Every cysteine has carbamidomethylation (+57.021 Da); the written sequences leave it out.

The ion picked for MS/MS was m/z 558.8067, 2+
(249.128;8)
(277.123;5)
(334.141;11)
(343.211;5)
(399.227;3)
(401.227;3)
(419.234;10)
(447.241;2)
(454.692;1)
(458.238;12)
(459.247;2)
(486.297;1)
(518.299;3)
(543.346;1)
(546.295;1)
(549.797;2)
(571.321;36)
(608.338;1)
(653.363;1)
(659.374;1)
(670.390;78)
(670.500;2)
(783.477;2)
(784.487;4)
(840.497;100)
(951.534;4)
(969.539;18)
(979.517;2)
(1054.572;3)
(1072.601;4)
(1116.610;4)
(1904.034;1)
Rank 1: FEGIVLDAPR [very high, 99%]
Mods: none; Molecular formula: C51H81N13O15; Bond coverage: 7 of 9; From protein: 50S ribosomal protein L5, chloroplastic (AM587_10010144, W2IBN0); Residues: 168-177
Annotated peaks: 343.21 y3, 458.24 y4, 571.32 y5, 670.39 y6, 783.48 y7, 840.50 y8, 969.54 y9, 277.12 b2, 334.14 b3, 546.30 b5, 659.37 b6, 653.36 y6-NH3, 951.53 y9-H2O, 518.30 a5, 549.80 p-H2O++, 1116.61 p, 399.23 internal EGIV

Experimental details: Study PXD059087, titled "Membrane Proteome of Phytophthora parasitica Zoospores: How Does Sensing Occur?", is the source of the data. Sample origin: Phytophthora nicotianae. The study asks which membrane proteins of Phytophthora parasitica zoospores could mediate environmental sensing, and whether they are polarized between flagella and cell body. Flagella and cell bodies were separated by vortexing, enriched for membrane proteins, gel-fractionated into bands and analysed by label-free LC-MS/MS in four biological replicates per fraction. Sample conditions: material: zoospore flagella membrane fraction; time: zoospore stage; medium: V8 liquid medium, then 2% water agar for 7 days, zoospores released in water; extract: membrane-enriched (Mem-PER), SDS-PAGE gel band in-gel tryptic digest. The protease here was trypsin. Instrument for these spectra: timsTOF Pro.